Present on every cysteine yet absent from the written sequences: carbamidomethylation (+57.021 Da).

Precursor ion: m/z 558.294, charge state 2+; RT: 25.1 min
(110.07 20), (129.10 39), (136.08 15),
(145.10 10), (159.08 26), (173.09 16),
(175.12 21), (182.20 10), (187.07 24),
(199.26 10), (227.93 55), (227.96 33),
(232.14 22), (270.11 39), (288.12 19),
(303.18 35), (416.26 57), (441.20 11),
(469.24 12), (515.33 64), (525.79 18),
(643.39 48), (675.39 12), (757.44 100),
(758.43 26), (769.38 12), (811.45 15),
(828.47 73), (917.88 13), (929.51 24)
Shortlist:
- DATANQVLAGR 99%
Modified residues: none; Monoisotopic mass: 1114.5731 Da; Bonds covered: 9 of 10; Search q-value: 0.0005; Peptide ends: one end was not made by the enzyme; Order not fixed by the main ion series: D1-A2
Peaks accounted for:
(110.07 20) <n/a>, (129.10 39) <n/a>, (136.08 15) <n/a>,
(145.10 10) <int AT-CO>, (159.08 26) <a(2)>, (173.09 16) <int AT>,
(175.12 21) <y(1)>, (182.20 10) <n/a>, (187.07 24) <b(2)>,
(199.26 10) <n/a>, (227.93 55) <n/a>, (227.96 33) <n/a>,
(232.14 22) <y(2)>, (270.11 39) <b(3)-H2O>, (288.12 19) <b(3)>,
(303.18 35) <y(3)>, (416.26 57) <y(4)>, (441.20 11) <n/a>,
(469.24 12) <n/a>, (515.33 64) <y(5)>, (525.79 18) <n/a>,
(643.39 48) <y(6)>, (675.39 12) <n/a>, (757.44 100) <y(7)>,
(758.43 26) <n/a>, (769.38 12) <n/a>, (811.45 15) <y(8)-NH3>,
(828.47 73) <y(8)>, (917.88 13) <n/a>, (929.51 24) <y(9)>

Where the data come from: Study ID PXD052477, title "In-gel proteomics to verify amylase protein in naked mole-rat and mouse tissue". Organisms in this study: Mus musculus and Heterocephalus glaber. Conditions of this sample: extract: in-gel tryptic digest. The sample was digested using trypsin. Peptides were fragmented with HCD and the spectra were recorded on Orbitrap Exploris 480.